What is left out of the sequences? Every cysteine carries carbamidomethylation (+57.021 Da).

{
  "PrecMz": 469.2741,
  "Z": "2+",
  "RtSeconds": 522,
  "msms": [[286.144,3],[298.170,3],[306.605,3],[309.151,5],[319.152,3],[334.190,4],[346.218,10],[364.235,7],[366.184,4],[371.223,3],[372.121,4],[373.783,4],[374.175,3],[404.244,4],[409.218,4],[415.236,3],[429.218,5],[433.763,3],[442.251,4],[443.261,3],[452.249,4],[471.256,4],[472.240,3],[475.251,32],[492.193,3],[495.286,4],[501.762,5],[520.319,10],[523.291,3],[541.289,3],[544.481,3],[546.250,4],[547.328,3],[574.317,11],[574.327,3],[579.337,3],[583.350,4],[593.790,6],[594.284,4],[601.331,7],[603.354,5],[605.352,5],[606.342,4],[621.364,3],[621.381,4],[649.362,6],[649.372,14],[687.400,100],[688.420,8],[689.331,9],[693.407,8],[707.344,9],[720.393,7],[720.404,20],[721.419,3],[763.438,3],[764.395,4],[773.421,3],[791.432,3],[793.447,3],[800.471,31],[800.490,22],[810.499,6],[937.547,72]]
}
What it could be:
- HLLVGEAAK (confidence 99%)
PTMs: none
Calculated monoisotopic mass: 936.5393 Da
Precursor mass error: -6.0 ppm
Share of listed intensity explained: 54%
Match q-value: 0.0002
From protein: 6-phosphogluconolactonase (pgl, Q9A6N1)
Species: Caulobacter vibrioides
Precursor neutral mass: 936.534 Da
Residues the ladder does not order: none
Identified fragments:
- b3-H2O, 346.218
- b3, 364.235
- y5, 475.251
- b5, 520.319
- y6, 574.317
- b6, 649.362
- y7, 687.400
- b7, 720.404
- a8, 763.438
- b8-H2O, 773.421
- b8, 791.432
- y8, 800.490
- prec, 937.547

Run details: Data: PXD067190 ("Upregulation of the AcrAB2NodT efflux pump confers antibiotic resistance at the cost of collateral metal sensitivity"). Derived from Caulobacter vibrioides. Recorded for this sample: material: whole cells (total protein fraction). The protein sample was treated with trypsin for digestion. Instrument used: timsTOF Pro.